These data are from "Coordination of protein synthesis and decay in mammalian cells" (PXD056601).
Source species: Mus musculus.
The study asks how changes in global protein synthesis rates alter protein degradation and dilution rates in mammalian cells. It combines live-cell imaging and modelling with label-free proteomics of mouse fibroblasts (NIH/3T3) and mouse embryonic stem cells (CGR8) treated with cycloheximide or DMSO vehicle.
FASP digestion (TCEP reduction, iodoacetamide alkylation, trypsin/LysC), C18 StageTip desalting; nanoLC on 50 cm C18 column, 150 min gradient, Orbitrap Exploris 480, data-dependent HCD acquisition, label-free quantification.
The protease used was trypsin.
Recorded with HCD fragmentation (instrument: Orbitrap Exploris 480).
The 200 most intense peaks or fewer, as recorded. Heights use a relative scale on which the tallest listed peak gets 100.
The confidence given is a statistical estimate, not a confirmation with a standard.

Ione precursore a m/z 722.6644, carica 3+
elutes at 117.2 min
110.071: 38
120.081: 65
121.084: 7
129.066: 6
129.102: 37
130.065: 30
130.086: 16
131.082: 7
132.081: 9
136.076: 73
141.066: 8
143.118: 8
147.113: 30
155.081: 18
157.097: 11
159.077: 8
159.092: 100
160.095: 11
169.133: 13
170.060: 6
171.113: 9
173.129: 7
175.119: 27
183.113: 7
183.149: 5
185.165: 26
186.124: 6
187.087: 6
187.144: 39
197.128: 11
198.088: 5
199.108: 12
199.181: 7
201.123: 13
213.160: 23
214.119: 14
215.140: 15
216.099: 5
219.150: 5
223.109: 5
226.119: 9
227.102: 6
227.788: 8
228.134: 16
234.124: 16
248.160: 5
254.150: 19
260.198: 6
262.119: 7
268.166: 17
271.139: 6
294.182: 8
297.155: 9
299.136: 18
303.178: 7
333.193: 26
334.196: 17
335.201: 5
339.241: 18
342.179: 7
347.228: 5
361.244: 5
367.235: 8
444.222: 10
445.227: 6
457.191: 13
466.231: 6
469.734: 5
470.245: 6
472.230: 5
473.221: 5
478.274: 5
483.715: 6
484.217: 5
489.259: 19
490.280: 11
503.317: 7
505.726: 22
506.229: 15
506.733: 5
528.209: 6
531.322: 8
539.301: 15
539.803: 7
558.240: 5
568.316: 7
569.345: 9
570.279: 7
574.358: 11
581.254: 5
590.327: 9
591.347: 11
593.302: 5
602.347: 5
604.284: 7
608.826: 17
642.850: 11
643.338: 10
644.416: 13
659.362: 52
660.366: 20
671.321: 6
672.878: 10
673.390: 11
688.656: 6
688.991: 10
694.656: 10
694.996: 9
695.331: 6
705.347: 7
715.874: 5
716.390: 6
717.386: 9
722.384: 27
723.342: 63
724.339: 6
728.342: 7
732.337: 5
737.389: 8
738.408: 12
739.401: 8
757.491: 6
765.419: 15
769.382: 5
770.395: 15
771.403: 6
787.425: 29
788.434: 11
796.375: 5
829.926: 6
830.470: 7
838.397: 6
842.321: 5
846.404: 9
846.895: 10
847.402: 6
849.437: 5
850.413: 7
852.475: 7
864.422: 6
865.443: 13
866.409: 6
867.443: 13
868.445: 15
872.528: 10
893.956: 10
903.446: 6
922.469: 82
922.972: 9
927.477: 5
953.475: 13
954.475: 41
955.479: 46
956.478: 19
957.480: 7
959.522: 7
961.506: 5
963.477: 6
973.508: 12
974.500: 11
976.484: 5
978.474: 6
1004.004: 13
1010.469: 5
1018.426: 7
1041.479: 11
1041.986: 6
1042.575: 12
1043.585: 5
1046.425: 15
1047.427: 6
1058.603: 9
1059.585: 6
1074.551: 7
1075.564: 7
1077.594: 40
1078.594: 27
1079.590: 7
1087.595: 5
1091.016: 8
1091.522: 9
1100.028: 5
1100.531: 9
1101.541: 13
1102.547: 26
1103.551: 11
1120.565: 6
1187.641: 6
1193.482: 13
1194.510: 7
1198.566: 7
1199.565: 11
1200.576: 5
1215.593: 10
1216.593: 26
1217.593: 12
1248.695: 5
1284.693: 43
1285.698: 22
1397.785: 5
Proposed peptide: ASDSNTHEGFFWQGLWQR (prob. 0.90)
Bond coverage: 12 of 17 | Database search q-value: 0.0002 | Taxon: Mus musculus | Residues whose order the peaks leave open: A1-S2, D3-S4, T6-E8, G9-F10
Peak annotations: {"110.071": "immonium H", "120.081": "immonium F", "121.084": "immonium F 13C", "131.082": "a2", "141.066": "b2-18", "159.077": "b2", "159.092": "immonium W", "160.095": "immonium W 13C", "175.119": "y1", "303.178": "y2", "472.230": "y3-17", "489.259": "y3", "602.347": "y4", "659.362": "y5", "660.366": "y5 13C", "770.395": "y6-17", "771.403": "y6-17 13C", "787.425": "y6", "788.434": "y6 13C", "842.321": "b8", "846.404": "y13(2+)", "903.446": "y14(2+)", "973.508": "y7", "1018.426": "a10", "1046.425": "b10", "1047.427": "b10 13C", "1120.565": "y8", "1193.482": "b11"}
Apparently also in the isolation window: AGVNFSEFTGVWK [z=2] - b2 129.066, y1 147.113, b3 228.134, y2 333.193, b4 342.179, y5 590.327, y8 953.475